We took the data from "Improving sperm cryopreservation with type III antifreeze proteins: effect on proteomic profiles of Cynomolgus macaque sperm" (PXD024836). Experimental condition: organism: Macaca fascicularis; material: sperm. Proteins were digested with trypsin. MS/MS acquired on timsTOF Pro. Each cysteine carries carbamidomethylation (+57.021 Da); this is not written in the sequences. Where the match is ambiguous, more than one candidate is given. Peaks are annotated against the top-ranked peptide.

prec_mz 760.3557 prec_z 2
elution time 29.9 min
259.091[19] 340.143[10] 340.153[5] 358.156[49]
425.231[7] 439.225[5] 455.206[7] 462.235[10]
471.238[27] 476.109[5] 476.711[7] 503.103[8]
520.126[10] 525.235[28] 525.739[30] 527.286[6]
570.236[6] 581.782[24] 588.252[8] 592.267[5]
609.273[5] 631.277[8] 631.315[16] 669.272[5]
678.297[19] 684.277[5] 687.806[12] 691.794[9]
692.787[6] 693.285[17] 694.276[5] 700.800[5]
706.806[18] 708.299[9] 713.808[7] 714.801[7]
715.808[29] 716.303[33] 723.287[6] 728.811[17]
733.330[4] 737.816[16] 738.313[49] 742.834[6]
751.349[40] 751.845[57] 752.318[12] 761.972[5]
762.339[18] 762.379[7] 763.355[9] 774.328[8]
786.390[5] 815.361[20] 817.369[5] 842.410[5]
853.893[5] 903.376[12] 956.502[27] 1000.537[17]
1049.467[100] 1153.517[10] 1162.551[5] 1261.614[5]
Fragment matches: y3 = 462.235; y5 = 678.297; y6 = 815.361; y7++ = 476.711; y8 = 1049.467; y8++ = 525.235; y9 = 1162.551; y9++ = 581.782; y10 = 1261.614; y10++ = 631.315; b2 = 259.091; b3 = 358.156; b4 = 471.238; b7 = 842.410; b3-H2O = 340.153; parent-H2O++ = 751.349; parent-NH3++ = 751.845; internal-PHHSEW = 774.328; y8++ isotope = 525.739
Candidates:
* EEVIPHHSEWEK (prob. 99%)
Modified residues: none
Formula: C68H98N18O22
Theoretical neutral mass: 1518.7103 Da
Error: -8.9 ppm
Intensity explained: 49%
Bond coverage: 7 of 11
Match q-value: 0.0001
Observed mass: 1518.697 Da
Residues the ladder does not order: S8-E9, W10-K12